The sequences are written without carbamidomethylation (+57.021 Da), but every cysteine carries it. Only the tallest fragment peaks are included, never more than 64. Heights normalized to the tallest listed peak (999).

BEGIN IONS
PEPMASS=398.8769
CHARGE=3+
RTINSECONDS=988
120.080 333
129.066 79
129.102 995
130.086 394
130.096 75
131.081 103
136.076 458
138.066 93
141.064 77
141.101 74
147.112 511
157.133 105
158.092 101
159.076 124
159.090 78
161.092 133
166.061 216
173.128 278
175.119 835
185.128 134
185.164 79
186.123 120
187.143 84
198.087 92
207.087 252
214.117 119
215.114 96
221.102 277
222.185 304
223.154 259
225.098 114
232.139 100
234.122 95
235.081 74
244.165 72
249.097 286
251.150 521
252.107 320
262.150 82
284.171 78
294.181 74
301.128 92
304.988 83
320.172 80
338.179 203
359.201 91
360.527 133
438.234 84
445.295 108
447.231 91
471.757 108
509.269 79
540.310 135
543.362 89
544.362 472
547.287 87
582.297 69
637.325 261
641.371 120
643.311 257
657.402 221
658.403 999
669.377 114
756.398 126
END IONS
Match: TSLHLSANSHK
Probability: 99%
Modified residues: none
Theoretical neutral mass: 1193.6153 Da
Precursor mass error: -5.4 ppm
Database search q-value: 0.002
From protein: Nucleolar protein 8 (Nol8, Q3UHX0)
Taxon: Mus musculus
Order not fixed by the main ion series: S2-L3, A7-S9
Annotation:
147.112: y1
284.171: y2
643.311: y6
756.398: y7
447.231: y8++
547.287: y10++
320.172: b6++
129.102: y1-H2O
130.086: y1-NH3
234.122: y4-H2O++
161.092: a2

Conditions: Sample organism: Mus musculus. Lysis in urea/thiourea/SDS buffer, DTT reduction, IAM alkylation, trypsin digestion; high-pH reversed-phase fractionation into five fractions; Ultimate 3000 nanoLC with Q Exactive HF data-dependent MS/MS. Recorded for this sample: material: male germ cells; fraction: fraction 3. Protease for the digest: trypsin. The measurements used Q Exactive HF as the mass spectrometer and HCD for fragmentation.